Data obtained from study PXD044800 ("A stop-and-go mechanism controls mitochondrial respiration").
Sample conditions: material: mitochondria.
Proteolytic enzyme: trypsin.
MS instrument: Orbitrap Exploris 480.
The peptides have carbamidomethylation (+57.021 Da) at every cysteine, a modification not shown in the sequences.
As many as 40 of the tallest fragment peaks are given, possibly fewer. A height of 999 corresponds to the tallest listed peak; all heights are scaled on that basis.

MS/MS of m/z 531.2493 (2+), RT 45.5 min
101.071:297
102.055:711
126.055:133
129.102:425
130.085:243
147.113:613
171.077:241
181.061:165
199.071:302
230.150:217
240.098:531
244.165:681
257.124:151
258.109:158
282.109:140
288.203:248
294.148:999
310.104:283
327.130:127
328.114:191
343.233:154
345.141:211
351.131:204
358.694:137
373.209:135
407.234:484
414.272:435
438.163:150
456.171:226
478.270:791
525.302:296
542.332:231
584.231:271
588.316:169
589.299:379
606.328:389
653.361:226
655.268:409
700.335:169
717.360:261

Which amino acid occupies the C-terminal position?
Lysine, symbol K.

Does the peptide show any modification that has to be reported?
Yep: cyclisation to pyroglutamate on the N-terminus and oxidation on M8.

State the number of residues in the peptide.
Residues: 9.

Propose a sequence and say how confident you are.
(pyro)-QSEQQALM(ox)K
Certainty: 99%
Next best: none close

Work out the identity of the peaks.
147.113 y1+
294.148 y2+
407.234 y3+
478.270 y4+
606.328 y5+
199.071 b2+
328.114 b3+
456.171 b4+
584.231 b5+
655.268 b6+
129.102 y1-H2O+
130.085 y1-NH3+
230.150 y2-CH4SO+
343.233 y3-CH4SO+
414.272 y4-CH4SO+
542.332 y5-CH4SO+
589.299 y5-NH3+
717.360 y6-NH3+
181.061 b2-H2O+
310.104 b3-H2O+
438.163 b4-H2O+
171.077 a2+
240.098 internal EQ-H2O
257.124 internal QQ
258.109 internal EQ
327.130 internal SEQ-H2O
345.141 internal SEQ
101.071 imm Q
102.055 imm E

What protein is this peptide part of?
Assembly factor CBP4 (CBP4, P37267), residues 57 to 65.

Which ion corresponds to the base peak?
The signal at m/z 294.148 is annotated y2+: the last 2 residues (MK), charge 1+.